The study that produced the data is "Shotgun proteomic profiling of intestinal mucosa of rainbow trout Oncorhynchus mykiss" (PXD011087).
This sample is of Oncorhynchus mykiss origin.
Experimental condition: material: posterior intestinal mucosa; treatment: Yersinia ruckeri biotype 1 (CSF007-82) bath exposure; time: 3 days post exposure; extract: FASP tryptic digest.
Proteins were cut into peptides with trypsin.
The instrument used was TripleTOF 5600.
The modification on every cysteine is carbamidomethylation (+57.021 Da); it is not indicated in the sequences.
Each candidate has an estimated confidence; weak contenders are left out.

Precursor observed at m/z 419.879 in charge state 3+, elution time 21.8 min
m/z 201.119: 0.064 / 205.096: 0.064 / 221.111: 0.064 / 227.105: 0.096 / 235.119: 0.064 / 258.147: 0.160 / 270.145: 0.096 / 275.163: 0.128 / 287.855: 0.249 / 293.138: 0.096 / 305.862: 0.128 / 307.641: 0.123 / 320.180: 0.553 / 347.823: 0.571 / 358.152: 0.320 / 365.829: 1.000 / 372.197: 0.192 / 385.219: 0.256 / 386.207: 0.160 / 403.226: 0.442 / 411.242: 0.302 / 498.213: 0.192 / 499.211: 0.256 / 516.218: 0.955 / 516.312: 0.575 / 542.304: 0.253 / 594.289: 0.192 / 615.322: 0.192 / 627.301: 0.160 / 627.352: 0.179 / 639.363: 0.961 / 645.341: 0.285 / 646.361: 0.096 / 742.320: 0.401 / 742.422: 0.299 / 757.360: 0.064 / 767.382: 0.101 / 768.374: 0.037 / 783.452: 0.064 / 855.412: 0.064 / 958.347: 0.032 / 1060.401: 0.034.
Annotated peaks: [(403.226, "y3 +QQK"), (516.312, "y4 +I"), (742.422, "y6 +PE"), (358.152, "b3 +GHY"), (516.218, "b5 +AS"), (742.320, "b7 +PE"), (855.412, "b8 +I"), (258.147, "y2-17"), (385.219, "y3-18"), (386.207, "y3-17"), (627.352, "y5-18"), (498.213, "b5-18")]
Top candidate: GHYASPEIQQK (strong)
Modified residues: none
Formula: C55H84N16O18
Monoisotopic mass: 1256.6149 Da
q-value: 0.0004
Observed mass: 1256.615 Da
Order not fixed by the main ion series: G1-Y3, A4-S5, P6-E7, Q9-K11